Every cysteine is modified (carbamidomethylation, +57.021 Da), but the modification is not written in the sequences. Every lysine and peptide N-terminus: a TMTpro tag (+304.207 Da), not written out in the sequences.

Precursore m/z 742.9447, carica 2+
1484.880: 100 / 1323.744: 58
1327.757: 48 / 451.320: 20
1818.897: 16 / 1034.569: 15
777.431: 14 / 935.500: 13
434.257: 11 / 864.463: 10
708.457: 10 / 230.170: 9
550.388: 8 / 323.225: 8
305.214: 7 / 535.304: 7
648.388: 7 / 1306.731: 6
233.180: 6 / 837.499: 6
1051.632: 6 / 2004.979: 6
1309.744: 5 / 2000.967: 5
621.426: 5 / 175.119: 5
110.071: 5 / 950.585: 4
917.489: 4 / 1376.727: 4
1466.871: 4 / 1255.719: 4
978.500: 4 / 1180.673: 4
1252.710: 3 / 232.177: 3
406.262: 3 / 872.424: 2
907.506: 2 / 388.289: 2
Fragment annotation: 1484.880 parent, 451.320 y1, 1034.569 b7, 777.431 b4, 935.500 b6, 434.257 b1, 864.463 b5, 708.457 y4, 550.388 y2, 305.214 whole tag, 535.304 b2, 648.388 b3, 837.499 y5, 1051.632 y7, 621.426 y3, 950.585 y6, 917.489 b6-H2O, 406.262 a1, 907.506 a6
Candidate sequences:
1. ETLESAVK (confident, 99%)
Mods: only the fixed ones; Mass error: +0.4 ppm; Matched intensity: 55%; Backbone bonds with an ion: 7 of 7; Neutral mass: 1483.875 Da; Stretches of unproven order: none

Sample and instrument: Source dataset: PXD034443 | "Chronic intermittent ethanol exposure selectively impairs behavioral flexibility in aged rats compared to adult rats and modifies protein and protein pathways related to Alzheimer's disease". Source organism: Rattus norvegicus. Experimental condition: material: hippocampus; time: aged (70 weeks old at start); tmt mix: ethanol gavage and water gavage rats; fraction: 21. Digestion protease: trypsin. The spectra were recorded on Q Exactive HF.